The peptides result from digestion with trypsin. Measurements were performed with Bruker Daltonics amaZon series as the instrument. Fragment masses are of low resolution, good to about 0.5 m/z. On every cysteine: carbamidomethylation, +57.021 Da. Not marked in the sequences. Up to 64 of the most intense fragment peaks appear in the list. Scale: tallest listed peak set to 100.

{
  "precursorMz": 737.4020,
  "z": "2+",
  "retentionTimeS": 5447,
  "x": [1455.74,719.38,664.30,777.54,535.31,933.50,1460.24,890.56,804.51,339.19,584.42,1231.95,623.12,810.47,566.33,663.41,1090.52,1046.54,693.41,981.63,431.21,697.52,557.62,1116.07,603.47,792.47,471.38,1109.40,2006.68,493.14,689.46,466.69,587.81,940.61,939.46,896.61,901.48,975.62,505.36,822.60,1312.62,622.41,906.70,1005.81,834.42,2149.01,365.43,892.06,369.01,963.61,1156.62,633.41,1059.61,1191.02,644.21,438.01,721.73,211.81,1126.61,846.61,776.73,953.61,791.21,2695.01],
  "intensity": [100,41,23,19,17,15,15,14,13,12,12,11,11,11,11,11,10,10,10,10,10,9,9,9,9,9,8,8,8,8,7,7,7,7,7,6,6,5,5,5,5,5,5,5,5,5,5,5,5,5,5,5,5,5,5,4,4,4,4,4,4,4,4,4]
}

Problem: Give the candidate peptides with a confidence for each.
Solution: NKDLLILEEQMK (confidence 0.99)

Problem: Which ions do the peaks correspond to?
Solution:
471.38: b4
535.31: y4
566.33: b5-18
584.42: b5
664.30: y5
697.52: b6
777.54: y6
792.47: b7-18
810.47: b7
890.56: y7

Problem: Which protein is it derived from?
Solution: Oxidoreductase domain-containing protein (dnm_073740, A0A975BTD4), residues 136 to 147.

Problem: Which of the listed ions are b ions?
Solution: b4, b5, b6 and b7.

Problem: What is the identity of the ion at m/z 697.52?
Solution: For m/z 697.52, the assignment is b6: the first 6 residues (NKDLLI), charge 1+.

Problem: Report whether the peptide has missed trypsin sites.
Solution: No cut occurred after K2, so the count is 1.